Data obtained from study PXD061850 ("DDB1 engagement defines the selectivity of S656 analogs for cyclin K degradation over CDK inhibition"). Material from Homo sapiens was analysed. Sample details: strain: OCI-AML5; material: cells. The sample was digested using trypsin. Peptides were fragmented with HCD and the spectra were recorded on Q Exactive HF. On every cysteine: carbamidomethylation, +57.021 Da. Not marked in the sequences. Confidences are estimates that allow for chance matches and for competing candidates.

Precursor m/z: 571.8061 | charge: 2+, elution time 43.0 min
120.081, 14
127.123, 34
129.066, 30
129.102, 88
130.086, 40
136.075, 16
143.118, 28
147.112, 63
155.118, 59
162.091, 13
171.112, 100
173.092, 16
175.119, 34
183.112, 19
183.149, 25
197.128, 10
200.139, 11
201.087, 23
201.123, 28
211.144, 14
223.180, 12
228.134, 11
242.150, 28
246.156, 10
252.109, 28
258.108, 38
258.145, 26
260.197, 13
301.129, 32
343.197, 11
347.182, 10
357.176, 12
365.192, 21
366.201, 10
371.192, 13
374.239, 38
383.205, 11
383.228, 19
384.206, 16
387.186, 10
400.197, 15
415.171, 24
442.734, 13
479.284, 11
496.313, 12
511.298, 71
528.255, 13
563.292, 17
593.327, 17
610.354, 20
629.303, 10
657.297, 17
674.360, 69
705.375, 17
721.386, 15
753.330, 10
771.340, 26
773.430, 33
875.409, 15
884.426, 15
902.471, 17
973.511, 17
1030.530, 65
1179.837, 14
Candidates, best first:
#1 [+26.0157]-KLDLNQEEK (confidence 90%)
PTMs: an acetaldehyde adduct on the N-terminus
Error: -0.2 ppm
Cleavages seen: 6 of 8
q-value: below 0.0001
From protein: DNA repair protein XRCC1 (XRCC1, P18887)
Location: 247-255
Precursor neutral mass: 1141.598 Da
Residues whose order the peaks leave open: Q6-E8
Annotation: y1 (147.112), y7 (875.409), b1 (155.118), b3 (383.228), b4 (496.313), b5 (610.354), y1-H2O (129.102), y1-NH3 (130.086), y2-H2O (258.145), y3-H2O (387.186), b3-NH3 (366.201), b4-NH3 (479.284), b5-NH3 (593.327), b6-NH3 (721.386), a1 (127.123), precursor-NH3²⁺ (563.292)